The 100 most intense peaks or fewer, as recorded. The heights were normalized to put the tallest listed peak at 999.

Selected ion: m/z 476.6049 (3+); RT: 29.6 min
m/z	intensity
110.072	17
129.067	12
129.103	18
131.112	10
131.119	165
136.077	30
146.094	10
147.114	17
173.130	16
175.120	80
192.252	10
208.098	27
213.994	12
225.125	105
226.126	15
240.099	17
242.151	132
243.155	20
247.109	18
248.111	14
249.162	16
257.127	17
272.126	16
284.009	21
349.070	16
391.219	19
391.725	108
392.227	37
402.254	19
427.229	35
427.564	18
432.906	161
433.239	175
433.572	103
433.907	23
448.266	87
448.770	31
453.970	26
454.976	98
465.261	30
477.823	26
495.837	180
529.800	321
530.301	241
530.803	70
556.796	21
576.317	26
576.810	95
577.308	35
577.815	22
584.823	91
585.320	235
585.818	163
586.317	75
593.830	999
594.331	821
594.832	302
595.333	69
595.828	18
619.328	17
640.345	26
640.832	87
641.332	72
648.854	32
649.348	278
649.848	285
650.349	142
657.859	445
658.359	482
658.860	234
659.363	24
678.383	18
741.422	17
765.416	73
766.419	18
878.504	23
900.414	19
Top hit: IQQYISHRNIR (99%)
Modifications: none
Mass error: +9.5 ppm
Observed mass: 1426.793 Da
Residues whose order the peaks leave open: S6-I10
Peak identities: imm(H) 110.072, imm(Y) 136.077, y1 175.120, b2-NH3 225.125, b2-NH3 M+1 226.126, b2 242.151, b2 M+1 243.155, QQ internal 257.127, y6++ 391.725, y6++ M+1 392.227, y7++ 448.266, y7++ M+1 448.770, y8++ 529.800, y8++ M+1 530.301, y8++ M+2 530.803, y9-H2O++ 584.823, y9-NH3++ 585.320, y9-NH3++ M+1 585.818, y9-NH3++ M+2 586.317, y9++ 593.830, y9++ M+1 594.331, y9++ M+2 594.832, y9++ M+3 595.333, y10-H2O++ 648.854, y10-NH3++ 649.348, y10-NH3++ M+1 649.848, y10-NH3++ M+2 650.349, y10++ 657.859, y10++ M+1 658.359, y10++ M+2 658.860, y10++ M+3 659.363, y5-NH3 678.383, y6-NH3 765.416, y6-NH3 M+1 766.419, y7-NH3 878.504

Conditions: Material from Homo sapiens was analysed. The protease here was trypsin. Fragmentation was carried out by HCD.